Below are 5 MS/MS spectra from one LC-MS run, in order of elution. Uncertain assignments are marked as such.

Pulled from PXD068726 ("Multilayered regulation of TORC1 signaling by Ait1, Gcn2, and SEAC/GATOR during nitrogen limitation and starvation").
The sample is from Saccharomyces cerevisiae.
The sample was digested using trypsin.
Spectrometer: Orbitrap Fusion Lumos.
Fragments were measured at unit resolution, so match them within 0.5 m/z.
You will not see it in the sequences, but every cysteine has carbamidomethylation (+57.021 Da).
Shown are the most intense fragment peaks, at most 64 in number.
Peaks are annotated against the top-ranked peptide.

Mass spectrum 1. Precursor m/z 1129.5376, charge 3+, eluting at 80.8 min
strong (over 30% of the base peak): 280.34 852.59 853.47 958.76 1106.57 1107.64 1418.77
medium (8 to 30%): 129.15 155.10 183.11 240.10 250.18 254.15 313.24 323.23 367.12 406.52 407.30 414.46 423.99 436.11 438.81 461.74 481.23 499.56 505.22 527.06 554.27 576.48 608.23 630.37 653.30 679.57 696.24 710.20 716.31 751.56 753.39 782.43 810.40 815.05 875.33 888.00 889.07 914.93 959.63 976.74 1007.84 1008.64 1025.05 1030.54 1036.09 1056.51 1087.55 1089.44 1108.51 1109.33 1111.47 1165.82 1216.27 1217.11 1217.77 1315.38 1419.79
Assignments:
* 554.27 = y4
* 653.30 = y5 +V
* 782.43 = y6 +E
* 505.22 = y8 2+ +NL
* 1106.57 = y9 +P
* 1418.77 = y12 +PSK
* 852.59 = y15 2+ +PST
* 958.76 = y17 2+ +PD
* 1165.82 = y21 2+
* 1216.27 = y22 2+ +T
* 1036.09 = y29 3+
* 183.11 = b2-H3PO4
* 367.12 = b4-H3PO4
* 1107.64 = y9 isotope
* 1419.79 = y12 isotope
Best hit: S(+79.97)LPSSSTTNTNSNVPDPSTPSKPNLEVNHQR selected as M+1
Est. probability: 35%
Could also be: SLPSSS(+79.97)TTNTNSNVPDPSTPSKPNLEVNHQR selected as M+1 [20%]; SLPS(+79.97)SSTTNTNSNVPDPSTPSKPNLEVNHQR selected as M+1 [15%]; SLPSS(+79.97)STTNTNSNVPDPSTPSKPNLEVNHQR selected as M+1 [15%]

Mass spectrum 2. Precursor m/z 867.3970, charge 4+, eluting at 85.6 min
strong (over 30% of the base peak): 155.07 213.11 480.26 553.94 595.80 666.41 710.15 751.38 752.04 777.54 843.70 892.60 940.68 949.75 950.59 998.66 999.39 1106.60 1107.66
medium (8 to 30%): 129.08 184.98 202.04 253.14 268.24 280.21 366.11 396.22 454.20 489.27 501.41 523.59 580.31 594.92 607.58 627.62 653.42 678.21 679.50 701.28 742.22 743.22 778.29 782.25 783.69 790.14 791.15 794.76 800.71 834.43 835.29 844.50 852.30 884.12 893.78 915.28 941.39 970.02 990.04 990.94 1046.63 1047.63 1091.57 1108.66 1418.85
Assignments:
* 653.42 = y5
* 782.25 = y6 +E
* 1106.60 = y9 +PNL
* 1418.85 = y12 +PSK
* 710.15 = y12 2+
* 800.71 = y13 2+ +T(+79.97)
* 892.60 = y15 2+ +PS
* 998.66 = y17 2+ +PD
* 751.38 = y13-H3PO4 2+
* 280.21 = b3-H3PO4
* 454.20 = b5-H3PO4
* 253.14 = a2
* 553.94 = y9 2+ or y4
* 666.41 = y17 3+ or y18-H3PO4 3+
* 949.75 = y16 2+ or y17-H3PO4 2+
* 1107.66 = y9 isotope
Best hit: S(+79.97)LPSSSTTNTNSNVPDPST(+79.97)PSKPNLEVNHQR selected as M+1
Est. probability: 25%
Could also be: SLPS(+79.97)SSTTNTNSNVPDPST(+79.97)PSKPNLEVNHQR selected as M+1 [20%]; SLPSS(+79.97)STTNTNSNVPDPST(+79.97)PSKPNLEVNHQR selected as M+1 [15%]; SLPSSS(+79.97)TTNTNSNVPDPST(+79.97)PSKPNLEVNHQR selected as M+1 [10%]

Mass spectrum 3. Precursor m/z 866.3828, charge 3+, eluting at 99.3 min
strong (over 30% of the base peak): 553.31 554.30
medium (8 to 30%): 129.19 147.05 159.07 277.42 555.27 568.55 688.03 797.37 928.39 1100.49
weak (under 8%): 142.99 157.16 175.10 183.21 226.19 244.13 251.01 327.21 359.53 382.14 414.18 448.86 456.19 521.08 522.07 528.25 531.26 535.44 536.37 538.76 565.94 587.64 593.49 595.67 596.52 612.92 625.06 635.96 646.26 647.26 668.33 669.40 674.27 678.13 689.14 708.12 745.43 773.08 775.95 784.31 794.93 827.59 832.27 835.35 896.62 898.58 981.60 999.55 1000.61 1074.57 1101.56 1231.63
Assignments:
* 456.19 = y4
* 553.31 = y5 +P
* 277.42 = y5 2+
* 668.33 = y6 +D
* 797.37 = y7 +E
* 928.39 = y8 +M
* 999.55 = y9 +A
* 1100.49 = y10 +T
* 1231.63 = y11 +M
* 244.13 = b3-H2O
* 147.05 = a2
* 554.30 = y5 isotope
* 1000.61 = y9 isotope
* 1101.56 = y10 isotope
Best hit: SSSSTSLNSHS(+79.97)PLMTAMEDPPSPR selected as M+1
Est. probability: 40%
Could also be: SS(+79.97)SSTSLNSHSPLMTAMEDPPSPR selected as M+1 [15%]; S(+79.97)SSSTSLNSHSPLMTAMEDPPSPR selected as M+1 [10%]; SSSSTSLNS(+79.97)HSPLMTAMEDPPSPR selected as M+1 [5%]

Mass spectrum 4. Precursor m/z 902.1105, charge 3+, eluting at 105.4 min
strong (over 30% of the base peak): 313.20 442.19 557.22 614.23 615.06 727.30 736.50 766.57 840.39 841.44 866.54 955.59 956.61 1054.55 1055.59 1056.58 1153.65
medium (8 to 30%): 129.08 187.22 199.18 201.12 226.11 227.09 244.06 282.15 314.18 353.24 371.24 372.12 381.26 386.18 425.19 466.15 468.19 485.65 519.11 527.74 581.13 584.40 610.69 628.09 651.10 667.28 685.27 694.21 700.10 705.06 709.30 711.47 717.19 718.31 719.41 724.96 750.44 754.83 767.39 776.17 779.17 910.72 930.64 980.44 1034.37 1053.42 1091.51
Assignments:
* 371.24 = y3 +HSK
* 442.19 = y4 +A
* 557.22 = y5 +D
* 614.23 = y6 +G
* 727.30 = y7 +L
* 840.39 = y8 +I
* 955.59 = y9 +D
* 1054.55 = y10 +V
* 527.74 = y10 2+
* 1153.65 = y11 +V
* 628.09 = y12 2+ +T
* 581.13 = y16 3+
* 187.22 = b2 +VS
* 651.10 = b6
* 866.54 = b8 +KS
* 1091.51 = b10 +PQ
* 610.69 = b11 2+ +E
* 129.08 = y1-H2O
* 353.24 = y3-H2O
* 709.30 = y7-H2O
* 282.15 = b3-H2O
* 685.27 = y13 2+ or y19 3+
* 615.06 = y6 isotope
* 956.61 = y9 isotope
* 1055.59 = y10 isotope
Best hit: VSLSS(+79.97)PKSPQENDTVVDILGDAHSK selected as M+1
Est. probability: 55%
Could also be: VSLSSPKS(+79.97)PQENDTVVDILGDAHSK selected as M+1 [25%]; VSLS(+79.97)SPKSPQENDTVVDILGDAHSK selected as M+1 [15%]

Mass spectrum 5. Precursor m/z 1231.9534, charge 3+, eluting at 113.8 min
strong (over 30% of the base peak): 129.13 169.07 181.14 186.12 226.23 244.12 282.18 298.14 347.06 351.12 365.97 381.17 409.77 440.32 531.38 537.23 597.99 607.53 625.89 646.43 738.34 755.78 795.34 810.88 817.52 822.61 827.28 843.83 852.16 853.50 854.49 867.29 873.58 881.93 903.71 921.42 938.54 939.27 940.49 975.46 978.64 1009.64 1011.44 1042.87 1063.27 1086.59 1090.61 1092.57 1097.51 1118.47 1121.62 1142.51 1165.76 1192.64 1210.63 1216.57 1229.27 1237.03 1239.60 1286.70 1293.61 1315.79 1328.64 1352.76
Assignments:
* 244.12 = y2 +PK
* 381.17 = y3 +H
* 867.29 = y8
* 939.27 = b9
* 1097.51 = b11 +AS
* 1210.63 = b12 +I
* 817.52 = b16 2+
* 1239.60 = b24 2+
* 938.54 = y9 or y17 2+
Best hit: NSPAFPTHSASITPQPLAS(+79.97)PTPVVNYANITSAHPK selected as M+1
Est. probability: 50%
Could also be: NSPAFPTHSASIT(+79.97)PQPLASPTPVVNYANITSAHPK selected as M+1 [15%]; NSPAFPTHSASITPQPLASPT(+79.97)PVVNYANITSAHPK selected as M+1 [15%]